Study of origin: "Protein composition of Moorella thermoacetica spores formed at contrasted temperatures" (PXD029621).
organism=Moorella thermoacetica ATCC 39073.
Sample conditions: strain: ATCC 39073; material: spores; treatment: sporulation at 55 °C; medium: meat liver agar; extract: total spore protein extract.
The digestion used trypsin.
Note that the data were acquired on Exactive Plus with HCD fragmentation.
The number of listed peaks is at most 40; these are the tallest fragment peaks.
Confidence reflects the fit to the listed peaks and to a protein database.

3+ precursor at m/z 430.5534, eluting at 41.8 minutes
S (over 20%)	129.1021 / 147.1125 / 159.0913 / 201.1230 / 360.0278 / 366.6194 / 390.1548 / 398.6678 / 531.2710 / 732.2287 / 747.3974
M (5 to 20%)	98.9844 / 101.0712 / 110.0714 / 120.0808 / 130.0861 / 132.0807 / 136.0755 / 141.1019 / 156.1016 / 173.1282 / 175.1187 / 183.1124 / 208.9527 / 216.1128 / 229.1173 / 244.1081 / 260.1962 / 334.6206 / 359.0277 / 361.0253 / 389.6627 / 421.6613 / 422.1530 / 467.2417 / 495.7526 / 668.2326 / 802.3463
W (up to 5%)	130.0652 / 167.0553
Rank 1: DLAGWSDREIK (prob. 99%)
Theoretical neutral mass: 1288.6412 Da; Explained intensity: 44%; Cleavages seen: 6 of 10; Observed mass: 1288.638 Da; Order not fixed by the main ion series: D1-L2, S6-E9
Explained peaks:
y1-H2O	129.1021
y1-NH3	130.0861
y1	147.1125
immonium W	159.0913
a2	201.1230
b2	229.1173
y2	260.1962
y7++	467.2417
y8++	495.7526
y9++	531.2710
y6	747.3974